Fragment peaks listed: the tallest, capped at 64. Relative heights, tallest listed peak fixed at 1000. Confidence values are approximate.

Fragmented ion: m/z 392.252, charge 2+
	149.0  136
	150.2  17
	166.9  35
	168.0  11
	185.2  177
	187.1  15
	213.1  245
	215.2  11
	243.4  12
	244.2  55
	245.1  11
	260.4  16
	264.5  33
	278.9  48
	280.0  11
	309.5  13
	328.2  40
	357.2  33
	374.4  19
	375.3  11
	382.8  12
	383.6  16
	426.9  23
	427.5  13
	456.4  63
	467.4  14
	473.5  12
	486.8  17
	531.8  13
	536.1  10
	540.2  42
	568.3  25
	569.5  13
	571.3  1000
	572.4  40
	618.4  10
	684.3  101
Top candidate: VLDVLPK (confidence 99%)
Modified residues: none | Theoretical neutral mass: 782.4902 Da | Intensity explained: 76% | From protein: Aspartate carbamoyltransferase, chloroplastic (PYRB, Q9LD61) | Measured neutral mass: 782.489 Da
Explained peaks: a2 = 185.2 | b2 = 213.1 | y2 = 244.2 | b3 = 328.2 | y3 = 357.2 | y4 = 456.4 | b5 = 540.2 | y5 = 571.3 | y5 iso1 = 572.4 | y6 = 684.3

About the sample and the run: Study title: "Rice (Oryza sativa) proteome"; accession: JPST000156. organism=Oryza sativa. Conditions of this sample: material: undifferentiated cultured cells; extract: tryptic digest. Proteolysis: trypsin. Acquisition was done on LTQ Orbitrap. Fragment masses are of low resolution, good to about 0.5 m/z.